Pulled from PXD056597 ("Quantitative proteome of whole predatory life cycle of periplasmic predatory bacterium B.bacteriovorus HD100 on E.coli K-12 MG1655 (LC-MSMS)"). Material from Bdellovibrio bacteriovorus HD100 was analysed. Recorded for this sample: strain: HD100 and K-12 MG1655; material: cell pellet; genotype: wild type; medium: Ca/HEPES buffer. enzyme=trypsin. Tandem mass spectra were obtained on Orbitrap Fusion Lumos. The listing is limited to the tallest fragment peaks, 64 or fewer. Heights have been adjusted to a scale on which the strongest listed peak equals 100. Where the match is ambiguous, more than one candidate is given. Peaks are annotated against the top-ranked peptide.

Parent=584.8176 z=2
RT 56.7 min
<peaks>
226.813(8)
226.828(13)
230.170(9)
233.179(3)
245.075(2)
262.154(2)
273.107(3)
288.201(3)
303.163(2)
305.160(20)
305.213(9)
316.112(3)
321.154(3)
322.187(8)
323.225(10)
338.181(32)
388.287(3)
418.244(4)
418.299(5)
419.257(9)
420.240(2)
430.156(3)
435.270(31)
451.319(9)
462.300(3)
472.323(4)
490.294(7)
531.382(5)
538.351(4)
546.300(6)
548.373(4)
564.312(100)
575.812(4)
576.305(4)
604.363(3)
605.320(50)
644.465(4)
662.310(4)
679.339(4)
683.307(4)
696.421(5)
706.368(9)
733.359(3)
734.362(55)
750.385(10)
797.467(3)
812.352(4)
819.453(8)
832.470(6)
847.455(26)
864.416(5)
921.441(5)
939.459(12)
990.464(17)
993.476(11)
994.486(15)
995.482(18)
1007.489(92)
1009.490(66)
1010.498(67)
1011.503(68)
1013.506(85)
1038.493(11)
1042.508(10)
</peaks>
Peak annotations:
y2 322.187
y3 435.270
y4 564.312
y5 679.339
b1 419.257
b2 490.294
b3 605.320
b4 734.362
y2-NH3 305.160
y3-NH3 418.244
y4-H2O 546.300
y5-NH3 662.310
a2 462.300
a4 706.368
precursor-H2O++ 575.812
precursor-NH3++ 576.305
int(ADE) 316.112
intact tag 305.213
Likeliest peptide: [+304.2071]-NADELFR (firm)
Calculated mass: 1167.6209 Da
Precursor error: -0.2 ppm
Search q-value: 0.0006
Protein: Alkyl hydroperoxide reductase C (ahpC, Q6MK92)
Position in protein: 145-151
Protein's organism: Bdellovibrio bacteriovorus
Neutral mass: 1167.621 Da
Residues the ladder does not order: F6-R7